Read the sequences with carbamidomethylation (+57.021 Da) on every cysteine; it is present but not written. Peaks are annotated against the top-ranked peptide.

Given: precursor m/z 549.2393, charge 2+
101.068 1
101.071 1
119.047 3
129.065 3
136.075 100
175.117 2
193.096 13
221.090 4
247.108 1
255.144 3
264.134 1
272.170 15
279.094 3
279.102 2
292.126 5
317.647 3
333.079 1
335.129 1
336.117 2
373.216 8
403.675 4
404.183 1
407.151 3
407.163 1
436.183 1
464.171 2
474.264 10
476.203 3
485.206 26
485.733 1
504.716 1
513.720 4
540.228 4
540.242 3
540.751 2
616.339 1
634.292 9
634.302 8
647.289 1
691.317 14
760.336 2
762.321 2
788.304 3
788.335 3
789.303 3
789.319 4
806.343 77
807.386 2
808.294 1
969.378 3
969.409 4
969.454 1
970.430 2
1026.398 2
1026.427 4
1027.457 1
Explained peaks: {"136.075": "imm Y", "806.343": "y7", "485.206": "y8^2+", "272.170": "y2", "691.317": "y6", "193.096": "internal GY-28", "474.264": "y4", "373.216": "y3", "634.302": "y5", "292.126": "b3", "969.409": "y8", "540.228": "prec-18^2+", "789.319": "y7-17", "403.675": "y7^2+", "513.720": "y9^2+", "1026.427": "y9", "221.090": "internal GY", "129.065": "b2", "255.144": "y2-17", "788.335": "y7-18", "407.151": "b4", "476.203": "y8-18^2+", "279.094": "internal YN(deam)", "317.647": "y5^2+", "336.117": "internal GYN(deam)", "175.117": "y1", "464.171": "b5", "504.716": "y9-18^2+", "101.071": "a2", "404.183": "y7^2+ M+1", "333.079": "internal N(deam)GC", "264.134": "a3", "808.294": "b8-18", "436.183": "a5"}
Best match: AGYN(deam)GCTTPR
ID confidence: 0.99
Calculated mass: 1096.4608 Da
Bond coverage: 9 of 9
Neutral mass: 1096.464 Da
Order not shown by the fragments: none

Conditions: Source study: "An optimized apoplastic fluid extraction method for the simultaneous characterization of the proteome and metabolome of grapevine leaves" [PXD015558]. Species: Vitis vinifera. Recorded for this sample: material: leaf apoplastic fluid; extract: apoplastic proteins, methanol/ammonium acetate precipitated, in-gel trypsin digest. The proteins had been digested by trypsin. Data acquired on TripleTOF 6600.